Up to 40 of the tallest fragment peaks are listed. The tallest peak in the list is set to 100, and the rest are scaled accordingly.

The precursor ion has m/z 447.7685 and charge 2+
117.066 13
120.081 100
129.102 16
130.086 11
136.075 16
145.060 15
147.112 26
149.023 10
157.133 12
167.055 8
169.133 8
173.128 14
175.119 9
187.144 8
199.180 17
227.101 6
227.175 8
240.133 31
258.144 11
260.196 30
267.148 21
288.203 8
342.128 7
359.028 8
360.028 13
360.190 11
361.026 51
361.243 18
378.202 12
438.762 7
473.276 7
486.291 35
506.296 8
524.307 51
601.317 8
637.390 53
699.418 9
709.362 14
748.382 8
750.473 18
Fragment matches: 147.11 (y1 +K); 260.20 (y2 +I); 361.24 (y3 +T); 524.31 (y4 +Y); 637.39 (y5 +L); 750.47 (y6 +L); 145.06 (b2 +GS); 258.14 (b3 +L); 129.10 (y1-H2O); 130.09 (y1-NH3); 506.30 (y4-H2O); 240.13 (b3-H2O); 117.07 (a2); 438.76 (precursor-H2O²⁺); 199.18 (int(LL-CO)); 227.18 (int(LL)); 360.19 (int(LYT-H2O)); 378.20 (int(LYT)); 136.08 (immonium Y)
Sequence: GSLLYTIK
Probability: 99%
Modified residues: none; Precursor mass error: +0.3 ppm; Matched intensity: 51%; Cleavages seen: 6 of 7; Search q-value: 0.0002; Order taken from the database: G1-S2

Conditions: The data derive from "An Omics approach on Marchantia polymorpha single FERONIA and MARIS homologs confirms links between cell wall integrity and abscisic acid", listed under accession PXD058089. Organism: Marchantia polymorpha. Recorded for this sample: run type: fraction series; material: thallus with rhizoids; pooled conditions: Tak-1, Tak-2, Mpfer-1, Mpmri-1; extract: strong cation exchange fractionation; fraction: SCX fraction 8. The protein sample was treated with trypsin for digestion. Note that the data were acquired on Q Exactive Plus with HCD fragmentation.